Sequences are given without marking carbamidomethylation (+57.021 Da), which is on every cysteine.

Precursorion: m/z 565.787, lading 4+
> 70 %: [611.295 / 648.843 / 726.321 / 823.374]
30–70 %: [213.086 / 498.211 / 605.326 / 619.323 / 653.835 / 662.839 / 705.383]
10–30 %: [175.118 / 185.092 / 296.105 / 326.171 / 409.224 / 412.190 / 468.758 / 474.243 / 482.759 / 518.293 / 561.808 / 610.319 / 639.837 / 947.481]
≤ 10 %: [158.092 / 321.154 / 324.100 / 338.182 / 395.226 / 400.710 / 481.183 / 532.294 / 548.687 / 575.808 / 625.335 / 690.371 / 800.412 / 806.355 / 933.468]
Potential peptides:
1) SR[Methyl]GR[Methyl]GFQFVSSSLPDICYR [moderate]
Neutral mass: 2259.119 Da
Fragment ions:
175.118	y1
338.182	y2
498.211	y3
611.295	y4
726.321	y5
823.374	y6
412.190	y6++
158.092	b3++
409.224	b7++
482.759	b8++
532.294	b9++
575.808	b10++
619.323	b11++
662.839	b12++
321.154	y2-NH3
481.183	y3-NH3
806.355	y6-NH3
800.412	b7-NH3
400.710	b7-NH3++
947.481	b8-NH3
474.243	b8-NH3++
610.319	b11-H2O++
653.835	b12-H2O++
185.092	int PD-CO
213.086	int PD
296.105	int CY-CO
324.100	int CY
326.171	int LPD

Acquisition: The sample derives from Mus musculus. Conditions of this sample: material: quadriceps muscle; genotype: CARM1 muscle knockout; extract: monomethyl arginine immunoaffinity enrichment. Proteins were cut into peptides with trypsin. MS2 spectra: HCD, acquired on Q Exactive HF.